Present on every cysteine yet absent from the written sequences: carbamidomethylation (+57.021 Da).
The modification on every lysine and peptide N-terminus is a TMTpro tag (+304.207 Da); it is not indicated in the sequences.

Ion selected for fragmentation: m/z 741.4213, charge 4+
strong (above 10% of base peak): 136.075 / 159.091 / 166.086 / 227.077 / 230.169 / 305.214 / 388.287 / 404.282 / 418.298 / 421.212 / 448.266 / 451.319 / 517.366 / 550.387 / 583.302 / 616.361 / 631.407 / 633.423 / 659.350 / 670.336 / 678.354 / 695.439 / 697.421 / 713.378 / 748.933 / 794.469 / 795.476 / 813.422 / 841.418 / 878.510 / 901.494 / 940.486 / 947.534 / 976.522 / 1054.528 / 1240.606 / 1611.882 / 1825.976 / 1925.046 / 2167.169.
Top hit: VPDIGDYKDVDVIEVM[Oxidation]VK (99%)
PTMs: oxidation on M16
Formula: C115[13C]21H223N23[15N]6O40S
Mass error: +0.2 ppm
Matched intensity: 47%
Bonds covered: 11 of 17
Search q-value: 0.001
Observed mass: 2961.656 Da
Order not shown by the fragments: P2-D3, I4-D6, Y7-K8, V10-D11, I13-E14
Fragment annotation:
451.319: y1
550.387: y2
697.421: y3
404.282: b1
616.361: b3
901.494: b6
748.933: b8++
1611.882: b9
1825.976: b11
1925.046: b12
2167.169: b14
633.423: y3-CH4SO
136.075: imm(Y)
305.214: intact tag

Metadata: Protease used: trypsin. The mass spectrometer used for acquisition was Orbitrap Exploris 480. Fragment peaks have been charge-reduced to 1+ wherever their charge could be determined.